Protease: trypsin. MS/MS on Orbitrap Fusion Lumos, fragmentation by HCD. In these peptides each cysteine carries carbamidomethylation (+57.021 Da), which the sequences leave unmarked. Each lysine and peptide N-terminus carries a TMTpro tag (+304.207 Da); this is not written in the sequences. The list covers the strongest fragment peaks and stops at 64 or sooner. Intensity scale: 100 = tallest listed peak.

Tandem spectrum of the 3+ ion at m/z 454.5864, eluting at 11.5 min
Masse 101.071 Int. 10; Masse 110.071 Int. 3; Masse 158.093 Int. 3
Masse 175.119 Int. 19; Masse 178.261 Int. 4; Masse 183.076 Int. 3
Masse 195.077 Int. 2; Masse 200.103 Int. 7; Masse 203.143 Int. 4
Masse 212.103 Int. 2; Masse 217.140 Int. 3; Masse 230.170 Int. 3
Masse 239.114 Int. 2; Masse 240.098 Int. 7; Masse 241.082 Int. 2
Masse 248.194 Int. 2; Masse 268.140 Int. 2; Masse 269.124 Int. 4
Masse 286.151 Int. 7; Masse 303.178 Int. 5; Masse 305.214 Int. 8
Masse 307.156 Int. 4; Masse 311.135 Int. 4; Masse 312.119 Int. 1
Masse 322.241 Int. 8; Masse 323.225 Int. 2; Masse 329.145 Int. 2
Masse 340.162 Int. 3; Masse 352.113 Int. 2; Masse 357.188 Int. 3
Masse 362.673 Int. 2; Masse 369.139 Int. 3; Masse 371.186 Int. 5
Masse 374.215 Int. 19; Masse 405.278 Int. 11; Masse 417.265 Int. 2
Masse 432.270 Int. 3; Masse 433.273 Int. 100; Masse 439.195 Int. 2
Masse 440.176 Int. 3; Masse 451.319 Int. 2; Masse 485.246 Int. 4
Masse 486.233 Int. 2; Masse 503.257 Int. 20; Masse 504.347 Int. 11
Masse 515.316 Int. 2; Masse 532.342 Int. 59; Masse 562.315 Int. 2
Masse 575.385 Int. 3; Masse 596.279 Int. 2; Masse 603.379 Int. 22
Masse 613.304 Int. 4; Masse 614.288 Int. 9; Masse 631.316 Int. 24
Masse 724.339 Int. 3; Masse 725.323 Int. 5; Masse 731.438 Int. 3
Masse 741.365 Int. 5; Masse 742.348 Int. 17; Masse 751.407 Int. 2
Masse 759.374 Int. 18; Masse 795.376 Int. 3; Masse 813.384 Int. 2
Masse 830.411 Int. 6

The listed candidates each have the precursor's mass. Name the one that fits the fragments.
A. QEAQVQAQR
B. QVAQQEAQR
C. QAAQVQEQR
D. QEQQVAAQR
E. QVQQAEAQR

The answer is QVAQQEAQR, option B. Matched b and y ions by option: 5 for A, 11 for B, 3 for C, 5 for D and 7 for E.

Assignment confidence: 99%
Assignments: 101.071 is imm(Q); 158.093 is y1-NH3; 175.119 is y1; 200.103 is internal-AQ; 286.151 is y2-NH3; 303.178 is y2; 305.214 is intact tag; 307.156 is y5-H2O^2; 311.135 is internal-QEA-H2O; 329.145 is internal-QEA; 357.188 is y3-NH3; 371.186 is y6-H2O^2; 374.215 is y3; 405.278 is a1; 433.273 is b1; 485.246 is y4-H2O; 486.233 is y4-NH3; 503.257 is y4; 504.347 is a2; 515.316 is b2-NH3; 532.342 is b2; 575.385 is a3; 603.379 is b3; 613.304 is y5-H2O; 614.288 is y5-NH3; 631.316 is y5; 731.438 is b4; 741.365 is y6-H2O; 742.348 is y6-NH3; 759.374 is y6; 813.384 is y7-NH3; 830.411 is y7